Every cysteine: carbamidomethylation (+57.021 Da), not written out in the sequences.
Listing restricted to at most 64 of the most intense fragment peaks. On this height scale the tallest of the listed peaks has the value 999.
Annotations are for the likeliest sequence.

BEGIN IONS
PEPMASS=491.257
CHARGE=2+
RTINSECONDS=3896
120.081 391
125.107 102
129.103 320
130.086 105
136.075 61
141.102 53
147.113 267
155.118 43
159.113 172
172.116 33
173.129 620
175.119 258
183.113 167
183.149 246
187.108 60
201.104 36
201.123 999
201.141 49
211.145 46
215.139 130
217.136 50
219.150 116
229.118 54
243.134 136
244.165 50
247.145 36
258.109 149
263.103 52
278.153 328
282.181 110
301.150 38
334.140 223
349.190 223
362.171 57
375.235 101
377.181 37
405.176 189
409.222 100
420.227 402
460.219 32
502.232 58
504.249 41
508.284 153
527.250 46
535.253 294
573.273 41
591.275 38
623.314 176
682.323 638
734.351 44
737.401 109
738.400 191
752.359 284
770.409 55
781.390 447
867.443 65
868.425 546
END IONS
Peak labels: 147.11 is y1 +K, 278.15 is y2 +M, 349.19 is y3 +A, 420.23 is y4 +A, 535.25 is y5 +D, 682.32 is y6 +F, 781.39 is y7 +V, 868.43 is y8 +S, 201.12 is b2 +LS, 129.10 is y1-H2O, 130.09 is y1-NH3, 183.11 is b2-H2O, 282.18 is b3-H2O, 173.13 is a2, 159.11 is internal SV-CO, 187.11 is internal SV, 219.15 is internal VF-CO, 247.15 is internal VF, 258.11 is internal DAA, 263.10 is internal FD, 334.14 is internal FDA, 362.17 is internal VFD, 405.18 is internal FDAA, 120.08 is F immonium
Leading candidate: LSVFDAAMK (confidence 99%)
PTMs: none | Formula: C44H72N10O13S | Calculated monoisotopic mass: 980.5001 Da | Matched intensity: 70% | Neutral mass: 980.499 Da

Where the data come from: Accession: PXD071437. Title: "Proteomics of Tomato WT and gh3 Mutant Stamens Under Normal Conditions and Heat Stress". Species of origin: Solanum lycopersicum. Experimental condition: strain: Micro-Tom; material: stamens from 10 mm floral buds. For digestion, trypsin was used. Instrument of acquisition: Q Exactive.